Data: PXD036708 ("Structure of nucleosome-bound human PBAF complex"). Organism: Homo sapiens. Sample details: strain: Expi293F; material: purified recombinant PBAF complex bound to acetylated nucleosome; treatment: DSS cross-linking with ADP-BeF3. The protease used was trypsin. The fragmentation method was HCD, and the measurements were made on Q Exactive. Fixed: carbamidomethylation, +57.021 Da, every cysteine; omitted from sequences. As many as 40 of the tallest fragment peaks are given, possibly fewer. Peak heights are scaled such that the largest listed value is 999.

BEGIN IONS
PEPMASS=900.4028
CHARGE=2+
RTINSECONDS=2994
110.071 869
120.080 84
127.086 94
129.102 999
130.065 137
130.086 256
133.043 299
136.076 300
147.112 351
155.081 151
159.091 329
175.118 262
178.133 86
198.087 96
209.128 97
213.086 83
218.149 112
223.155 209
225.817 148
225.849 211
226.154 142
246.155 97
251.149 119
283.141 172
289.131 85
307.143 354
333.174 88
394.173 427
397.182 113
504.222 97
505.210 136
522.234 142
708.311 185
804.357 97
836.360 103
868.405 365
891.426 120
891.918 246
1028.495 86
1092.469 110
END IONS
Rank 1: KPGQNFM[Oxidation]CLWQSCK (prob. 0.99)
Modifications: oxidation on M7 | Theoretical neutral mass: 1798.7953 Da | Mass error: -2.4 ppm | Matched intensity: 58% | Bond coverage: 7 of 13 | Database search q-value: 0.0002 | Neutral mass: 1798.791 Da | Order taken from the database: G3-L9
Fragment annotation: 120.080 (imm(F)) | 129.102 (y1-H2O+) | 130.086 (y1-NH3+) | 133.043 (imm(C(cam))) | 147.112 (y1+) | 159.091 (imm(W)) | 209.128 (b2-NH3+) | 226.154 (b2+) | 283.141 (PGQ internal) | 289.131 (y2-H2O+) | 307.143 (y2+) | 394.173 (y3+) | 397.182 (PGQN internal) | 504.222 (y4-H2O+) | 505.210 (y4-NH3+) | 522.234 (y4+) | 708.311 (y5+) | 804.357 (y13-CH4SO++) | 836.360 (y13++) | 868.405 (precursor-CH4SO++) | 1028.495 (b9-CH4SO+)